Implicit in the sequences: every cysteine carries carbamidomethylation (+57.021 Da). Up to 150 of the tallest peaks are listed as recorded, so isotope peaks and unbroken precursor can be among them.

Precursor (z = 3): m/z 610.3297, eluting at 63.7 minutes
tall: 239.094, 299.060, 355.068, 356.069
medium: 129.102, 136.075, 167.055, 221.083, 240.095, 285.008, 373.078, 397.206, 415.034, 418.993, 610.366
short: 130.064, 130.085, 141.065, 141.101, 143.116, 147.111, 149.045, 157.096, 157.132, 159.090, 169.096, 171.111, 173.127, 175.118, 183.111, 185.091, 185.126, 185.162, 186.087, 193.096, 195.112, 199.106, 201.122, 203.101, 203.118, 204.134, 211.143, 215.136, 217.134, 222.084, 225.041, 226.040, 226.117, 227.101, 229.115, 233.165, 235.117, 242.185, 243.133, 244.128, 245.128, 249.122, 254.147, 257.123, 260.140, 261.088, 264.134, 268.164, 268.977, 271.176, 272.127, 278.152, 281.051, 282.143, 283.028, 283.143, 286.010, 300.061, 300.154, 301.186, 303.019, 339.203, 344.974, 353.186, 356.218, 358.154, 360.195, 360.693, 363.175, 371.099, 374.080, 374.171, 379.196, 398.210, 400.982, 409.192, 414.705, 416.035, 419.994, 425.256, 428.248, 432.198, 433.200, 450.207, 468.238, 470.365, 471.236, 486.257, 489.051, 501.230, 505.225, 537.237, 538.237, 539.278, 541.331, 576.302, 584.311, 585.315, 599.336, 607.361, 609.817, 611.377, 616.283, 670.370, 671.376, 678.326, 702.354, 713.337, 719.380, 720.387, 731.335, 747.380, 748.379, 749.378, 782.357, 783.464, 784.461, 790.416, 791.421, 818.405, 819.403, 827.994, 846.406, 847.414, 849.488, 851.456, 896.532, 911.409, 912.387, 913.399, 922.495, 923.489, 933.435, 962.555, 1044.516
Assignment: ALKDLEILSPAGHSPPSP (0.90)
Mods: none
Monoisotopic mass: 1827.9731 Da
Precursor error: -3.2 ppm
Intensity explained: 10%
Bond coverage: 11 of 17
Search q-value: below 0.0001
Protein's organism: Nitrospira moscoviensis
Fragment annotation: 157.132 a2, 185.091 y2-H2O, 185.126 b2, 203.101 y2, 282.143 y3-H2O, 300.154 y3, 379.196 y4-H2O, 397.206 y4, 398.210 y4 iso1, 414.705 y9-H2O^2, 428.248 b4, 541.331 b5, 670.370 b6, 671.376 b6 iso1, 678.326 y7, 731.335 y8-H2O, 783.464 b7, 784.461 b7 iso1, 846.406 y9, 847.414 y9 iso1, 896.532 b8, 933.435 y10

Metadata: Derived from Nitrospira moscoviensis. Recorded for this sample: run type: fraction series; strain: M-1; genome: NZ_CP011801.1; material: cells; medium: NOB mineral salts medium with nitrite; setting: membrane bioreactor, steady state; extract: soluble protein fraction, high pH reversed-phase fractionated; fraction: high pH fraction 6. Protein digestion was performed with trypsin. The data come from Q Exactive.